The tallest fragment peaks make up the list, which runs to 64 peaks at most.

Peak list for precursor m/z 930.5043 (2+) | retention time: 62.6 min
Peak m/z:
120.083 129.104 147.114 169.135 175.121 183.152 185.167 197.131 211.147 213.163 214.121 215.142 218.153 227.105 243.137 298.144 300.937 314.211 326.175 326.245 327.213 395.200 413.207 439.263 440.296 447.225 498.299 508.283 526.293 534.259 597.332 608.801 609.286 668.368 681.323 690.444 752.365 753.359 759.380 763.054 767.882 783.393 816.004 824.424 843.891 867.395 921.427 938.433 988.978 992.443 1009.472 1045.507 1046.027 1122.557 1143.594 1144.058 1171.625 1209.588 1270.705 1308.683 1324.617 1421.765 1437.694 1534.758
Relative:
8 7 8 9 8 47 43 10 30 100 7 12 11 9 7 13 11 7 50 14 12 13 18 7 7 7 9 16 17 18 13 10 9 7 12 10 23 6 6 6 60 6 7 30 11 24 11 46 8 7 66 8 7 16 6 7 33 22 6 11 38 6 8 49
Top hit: LVLPIDSLAADAFSNDAK
Reliability: low, 50%
Could also be: LVLPIDSIAADAFSNDAK (low, 50%)
Fragment assignments for the leading candidate:
* 120.083 = Imm-F
* 129.104 = y1-H2O+
* 147.114 = y1+
* 183.152 = int LP-CO
* 185.167 = a2+
* 211.147 = int LP
* 213.163 = b2+
* 218.153 = y2+
* 326.175 = int PID
* 326.245 = b3+
* 413.207 = int PIDS
* 439.263 = int LPID
* 447.225 = y4+
* 526.293 = int PIDSL
* 534.259 = y5+
* 597.332 = int PIDSLA
* 681.323 = y6+
* 752.365 = y7+
* 767.882 = y15++
* 824.424 = y16++
* 867.395 = y8+
* 938.433 = y9+
* 992.443 = y10-NH3+
* 1009.472 = y10+
* 1122.557 = y11+
* 1209.588 = y12+
* 1324.617 = y13+
* 1437.694 = y14+
* 1534.758 = y15+

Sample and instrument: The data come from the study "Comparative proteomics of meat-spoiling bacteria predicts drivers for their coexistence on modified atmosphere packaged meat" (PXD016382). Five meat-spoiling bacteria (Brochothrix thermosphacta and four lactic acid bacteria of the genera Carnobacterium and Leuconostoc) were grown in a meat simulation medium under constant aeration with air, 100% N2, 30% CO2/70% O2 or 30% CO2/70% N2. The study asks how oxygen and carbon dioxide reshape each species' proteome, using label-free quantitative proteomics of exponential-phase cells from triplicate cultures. Conditions of this sample: material: bacterial cells; medium: meat simulation medium; time: exponential growth phase. enzyme=trypsin. Peptides were fragmented with HCD and the spectra were recorded on Q Exactive HF-X.